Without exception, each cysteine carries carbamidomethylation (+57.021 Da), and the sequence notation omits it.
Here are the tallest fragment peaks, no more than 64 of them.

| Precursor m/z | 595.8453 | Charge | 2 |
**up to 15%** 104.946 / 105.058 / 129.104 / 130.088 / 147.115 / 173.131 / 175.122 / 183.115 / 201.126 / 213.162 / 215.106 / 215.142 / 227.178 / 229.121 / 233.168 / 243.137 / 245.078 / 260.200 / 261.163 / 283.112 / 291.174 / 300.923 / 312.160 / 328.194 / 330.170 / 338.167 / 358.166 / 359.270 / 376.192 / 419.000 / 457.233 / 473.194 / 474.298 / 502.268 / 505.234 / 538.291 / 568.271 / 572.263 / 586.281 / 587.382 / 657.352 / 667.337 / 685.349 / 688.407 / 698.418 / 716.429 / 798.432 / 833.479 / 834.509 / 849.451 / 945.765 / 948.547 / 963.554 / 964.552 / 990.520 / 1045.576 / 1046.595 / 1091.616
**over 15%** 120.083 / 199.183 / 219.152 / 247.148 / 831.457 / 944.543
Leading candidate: VFLDELDVLK
Confidence: 0.99
Chemical formula: C56H91N11O17
Calculated monoisotopic mass: 1189.6594 Da
Matched intensity: 80%
Cleavages seen: 9 of 9
Source protein: ABC transporter ATP-binding protein (CKN69_02470, A0A7Z8CZW5)
Organism: Carnobacterium divergens
Neutral mass: 1189.676 Da
Order not fixed by the main ion series: none
Peak identities: {"120.083": "Imm-F", "129.104": "y1-18", "130.088": "y1-17", "147.115": "y1", "201.126": "int(LD-28)", "213.162": "int(VL)", "215.106": "int(DV)", "215.142": "int(EL-28)", "219.152": "a2", "229.121": "int(LD)", "233.168": "int(FL-28)", "243.137": "int(EL)", "245.078": "int(DE)", "247.148": "b2", "260.200": "y2", "261.163": "int(FL)", "328.194": "int(LDV)", "358.166": "int(LDE)", "359.270": "y3", "376.192": "int(FLD)", "457.233": "int(ELDV)", "473.194": "int(DELD)", "474.298": "y4", "505.234": "int(FLDE)", "587.382": "y5", "698.418": "y6-18", "716.429": "y6", "831.457": "y7", "944.543": "y8", "1091.616": "y9"}

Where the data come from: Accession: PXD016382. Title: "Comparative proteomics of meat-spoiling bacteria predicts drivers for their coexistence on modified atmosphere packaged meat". Conditions of this sample: material: bacterial cells; medium: meat simulation medium; time: exponential growth phase. Proteolytic enzyme: trypsin. The spectra come from Q Exactive HF-X, and fragmentation was by HCD.